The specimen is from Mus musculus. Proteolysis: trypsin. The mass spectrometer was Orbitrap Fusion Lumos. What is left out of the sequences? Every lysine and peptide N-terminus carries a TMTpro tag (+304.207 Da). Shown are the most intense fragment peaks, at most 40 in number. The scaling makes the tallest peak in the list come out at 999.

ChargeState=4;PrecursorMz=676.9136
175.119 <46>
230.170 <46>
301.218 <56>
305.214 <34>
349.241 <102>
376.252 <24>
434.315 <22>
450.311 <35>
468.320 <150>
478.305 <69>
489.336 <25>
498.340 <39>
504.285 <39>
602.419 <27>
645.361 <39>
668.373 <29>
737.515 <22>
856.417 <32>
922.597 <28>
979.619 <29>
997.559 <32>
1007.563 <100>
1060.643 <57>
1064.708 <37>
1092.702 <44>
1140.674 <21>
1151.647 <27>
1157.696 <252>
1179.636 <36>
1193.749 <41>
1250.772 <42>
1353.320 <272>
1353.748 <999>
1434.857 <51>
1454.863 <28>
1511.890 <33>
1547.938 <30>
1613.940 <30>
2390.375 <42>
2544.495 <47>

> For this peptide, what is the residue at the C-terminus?
Lysine (K)

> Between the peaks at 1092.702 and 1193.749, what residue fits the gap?
The step is 101.047; threonine (T) has residue mass 101.048 and matches it.

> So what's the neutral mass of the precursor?
That works out to 2703.625 Da: (m/z − 1.00728) × 4.

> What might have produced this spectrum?
KGQGLTGPSLPPGTPTRK
Match confidence: 0.99
Also possible: none close

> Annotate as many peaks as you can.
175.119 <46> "?"
230.170 <46> "?"
301.218 <56> "?"
305.214 <34> "cleaved tag"
349.241 <102> "?"
376.252 <24> "?"
434.315 <22> "?"
450.311 <35> "?"
468.320 <150> "?"
478.305 <69> "?"
489.336 <25> "?"
498.340 <39> "?"
504.285 <39> "?"
602.419 <27> "?"
645.361 <39> "?"
668.373 <29> "?"
737.515 <22> "b1"
856.417 <32> "?"
922.597 <28> "b3"
979.619 <29> "b4"
997.559 <32> "?"
1007.563 <100> "?"
1060.643 <57> "y7"
1064.708 <37> "a5"
1092.702 <44> "b5"
1140.674 <21> "y8-NH3"
1151.647 <27> "?"
1157.696 <252> "y8"
1179.636 <36> "?"
1193.749 <41> "b6"
1250.772 <42> "b7"
1353.320 <272> "?"
1353.748 <999> "?"
1434.857 <51> "b9"
1454.863 <28> "y11"
1511.890 <33> "y12"
1547.938 <30> "b10"
1613.940 <30> "?"
2390.375 <42> "?"
2544.495 <47> "?"

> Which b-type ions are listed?
b1, b3, b4, b5, b6, b7, b9 and b10.

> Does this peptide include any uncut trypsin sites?
Yes, 2; the enzyme did not cut after K1 and R17.

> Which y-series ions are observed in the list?
y7, y8, y11 and y12.

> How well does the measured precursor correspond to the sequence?
The calculated m/z is 676.9127, so the error is +1.3 ppm.